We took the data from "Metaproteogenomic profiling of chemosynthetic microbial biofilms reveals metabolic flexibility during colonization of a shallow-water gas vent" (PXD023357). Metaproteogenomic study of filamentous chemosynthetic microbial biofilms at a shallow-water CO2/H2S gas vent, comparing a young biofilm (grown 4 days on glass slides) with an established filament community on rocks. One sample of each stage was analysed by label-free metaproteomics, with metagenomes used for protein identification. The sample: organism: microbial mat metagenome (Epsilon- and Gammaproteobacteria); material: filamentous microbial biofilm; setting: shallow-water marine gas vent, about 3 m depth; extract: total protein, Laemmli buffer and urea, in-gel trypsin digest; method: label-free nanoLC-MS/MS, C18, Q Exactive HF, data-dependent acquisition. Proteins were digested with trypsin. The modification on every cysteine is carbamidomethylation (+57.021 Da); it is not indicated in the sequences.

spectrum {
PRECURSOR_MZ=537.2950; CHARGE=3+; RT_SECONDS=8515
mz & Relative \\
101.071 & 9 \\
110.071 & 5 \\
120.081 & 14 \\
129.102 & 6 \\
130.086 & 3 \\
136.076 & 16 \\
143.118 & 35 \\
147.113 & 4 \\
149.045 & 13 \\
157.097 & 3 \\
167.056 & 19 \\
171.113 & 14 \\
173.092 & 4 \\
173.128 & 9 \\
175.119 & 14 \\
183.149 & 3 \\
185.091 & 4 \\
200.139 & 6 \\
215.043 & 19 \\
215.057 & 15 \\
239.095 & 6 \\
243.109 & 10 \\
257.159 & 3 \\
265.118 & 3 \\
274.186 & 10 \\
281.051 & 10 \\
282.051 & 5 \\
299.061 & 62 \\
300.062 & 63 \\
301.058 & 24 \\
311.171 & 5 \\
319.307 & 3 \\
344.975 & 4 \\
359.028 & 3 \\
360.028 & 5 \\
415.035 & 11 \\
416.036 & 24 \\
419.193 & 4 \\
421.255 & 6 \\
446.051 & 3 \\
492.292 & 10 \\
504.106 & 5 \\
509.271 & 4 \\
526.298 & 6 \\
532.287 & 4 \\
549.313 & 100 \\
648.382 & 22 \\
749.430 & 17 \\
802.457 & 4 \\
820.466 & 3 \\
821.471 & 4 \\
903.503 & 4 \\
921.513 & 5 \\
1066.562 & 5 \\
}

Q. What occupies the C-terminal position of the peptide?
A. R, arginine.

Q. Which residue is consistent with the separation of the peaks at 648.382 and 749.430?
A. The interval measures 101.048 and matches threonine (T), residue mass 101.048.

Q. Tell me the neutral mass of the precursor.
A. With 1.00728 as the proton mass, (m/z − 1.00728) × 3 = 1608.863 Da.

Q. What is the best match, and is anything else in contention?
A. GLQNIYTATVGAFVR [99%]

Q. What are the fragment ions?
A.
  101.071 immonium Q
  120.081 immonium F
  129.102 internal-VG-CO
  136.076 immonium Y
  143.118 a2
  157.097 internal-VG
  171.113 b2
  173.092 internal-TA
  175.119 y1
  243.109 internal-QN
  257.159 y2-NH3
  265.118 internal-YT
  274.186 y2
  421.255 y3
  492.292 y4
  509.271 b5-NH3
  526.298 b5
  532.287 y5-NH3
  549.313 y5
  648.382 y6
  749.430 y7
  802.457 y8-H2O
  820.466 y8
  903.503 y9-H2O
  921.513 y9
  1066.562 y10-H2O

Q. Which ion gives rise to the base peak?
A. The signal at m/z 549.313 corresponds to y5, namely the last 5 residues (GAFVR), charge 1+.

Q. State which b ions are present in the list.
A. b2 and b5.

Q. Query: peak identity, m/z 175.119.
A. The signal at m/z 175.119 is annotated y1: the last residue (R), charge 1+.